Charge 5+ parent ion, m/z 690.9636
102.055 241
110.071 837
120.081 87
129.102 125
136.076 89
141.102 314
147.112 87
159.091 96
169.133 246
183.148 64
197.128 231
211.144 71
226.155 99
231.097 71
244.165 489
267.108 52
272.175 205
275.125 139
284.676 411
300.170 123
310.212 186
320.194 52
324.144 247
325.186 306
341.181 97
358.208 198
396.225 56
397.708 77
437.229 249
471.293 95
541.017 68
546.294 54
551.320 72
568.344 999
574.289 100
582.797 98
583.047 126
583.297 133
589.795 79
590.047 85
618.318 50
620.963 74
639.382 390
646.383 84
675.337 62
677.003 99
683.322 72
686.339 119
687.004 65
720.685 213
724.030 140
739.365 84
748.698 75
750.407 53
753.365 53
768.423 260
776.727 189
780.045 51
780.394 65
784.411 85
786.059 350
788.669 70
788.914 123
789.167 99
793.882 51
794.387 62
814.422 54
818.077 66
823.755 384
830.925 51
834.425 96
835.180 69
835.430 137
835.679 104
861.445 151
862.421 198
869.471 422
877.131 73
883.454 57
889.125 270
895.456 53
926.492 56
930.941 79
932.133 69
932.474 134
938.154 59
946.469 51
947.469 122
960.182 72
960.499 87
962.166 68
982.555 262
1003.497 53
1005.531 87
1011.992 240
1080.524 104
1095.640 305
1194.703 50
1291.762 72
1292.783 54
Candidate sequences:
1. IWHHTFYNELRVAPEEHPVLLTEAPLNPK (prob. 99%)
Molecular formula: C161H240N42O43
Monoisotopic mass: 3449.7884 Da
Error: -2.0 ppm
Cleavages seen: 20 of 28
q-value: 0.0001
Precursor neutral mass: 3449.782 Da
Stretches of unproven order: I1-W2, Y7-A13, P14-E15
Assigned peaks: 147.112 [y1 +K]; 244.165 [y2 +P]; 358.208 [y3 +N]; 471.293 [y4 +L]; 568.344 [y5 +P]; 284.676 [y5²⁺]; 639.382 [y6 +A]; 320.194 [y6²⁺]; 768.423 [y7 +E]; 869.471 [y8 +T]; 982.555 [y9 +L]; 1095.640 [y10 +L]; 1194.703 [y11 +V]; 1291.762 [y12 +P]; 646.383 [y12²⁺]; 877.131 [y23³⁺]; 1005.531 [y26³⁺ +HTF]; 300.170 [b2 +IW]; 437.229 [b3 +H]; 574.289 [b4 +H]; 675.337 [b5 +T]; 834.425 [b13²⁺]; 947.469 [b15²⁺ +PE]; 1011.992 [b16²⁺ +E]; 1080.524 [b17²⁺ +H]; 720.685 [b17³⁺]; 786.059 [b19³⁺ +PV]; 823.755 [b20³⁺ +L]; 861.445 [b21³⁺ +L]; 129.102 [y1-H2O]; 226.155 [y2-H2O]; 341.181 [y3-NH3]; 551.320 [y5-NH3]; 750.407 [y7-H2O]; 272.175 [a2]; 546.294 [a4]; 169.133 [internal PV-CO]; 183.148 [internal PL-CO]; 197.128 [internal PV]; 211.144 [internal PL]; 231.097 [internal TE]; 267.108 [internal EH]; 275.125 [internal HH]; 310.212 [internal PVL]; 324.144 [internal WH]; 325.186 [internal PLN]; 396.225 [internal APLN]; 102.055 [Imm-E]; 110.071 [Imm-H]; 120.081 [Imm-F]; 136.076 [Imm-Y]; 159.091 [Imm-W]

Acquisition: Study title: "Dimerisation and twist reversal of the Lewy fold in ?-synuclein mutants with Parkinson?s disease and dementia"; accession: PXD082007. Sampled organism(s): Homo sapiens. Proteins were cut into peptides with trypsin. Note that fragmentation was by HCD.